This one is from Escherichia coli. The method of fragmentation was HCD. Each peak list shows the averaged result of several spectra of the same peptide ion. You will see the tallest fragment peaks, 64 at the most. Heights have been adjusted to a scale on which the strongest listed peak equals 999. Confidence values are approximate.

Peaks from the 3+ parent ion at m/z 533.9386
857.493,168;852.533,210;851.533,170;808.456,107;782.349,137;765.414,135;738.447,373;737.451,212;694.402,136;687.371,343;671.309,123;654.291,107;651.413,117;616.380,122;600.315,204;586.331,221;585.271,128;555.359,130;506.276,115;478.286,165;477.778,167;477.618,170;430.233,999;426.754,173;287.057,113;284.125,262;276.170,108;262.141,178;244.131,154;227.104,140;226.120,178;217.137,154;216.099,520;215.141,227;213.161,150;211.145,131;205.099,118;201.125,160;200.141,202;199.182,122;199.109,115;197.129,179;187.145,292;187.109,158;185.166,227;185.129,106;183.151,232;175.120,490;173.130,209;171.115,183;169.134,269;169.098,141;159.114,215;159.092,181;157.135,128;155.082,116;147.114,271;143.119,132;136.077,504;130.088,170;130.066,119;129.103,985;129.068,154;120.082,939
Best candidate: TPEWASQITGVPADK (prob. 99%)
Formula: C71H110N18O24
Calculated mass: 1598.7940 Da
What each peak is: 147.114 y1, 262.141 y2, 430.233 y4, 687.371 y7, 199.109 b2, 585.271 b5, 129.103 y1-H2O, 130.088 y1-NH3, 244.131 y2-H2O, 654.291 b6-H2O, 782.349 b7-H2O, 171.115 a2, 284.125 internal PAD, 159.092 Imm-W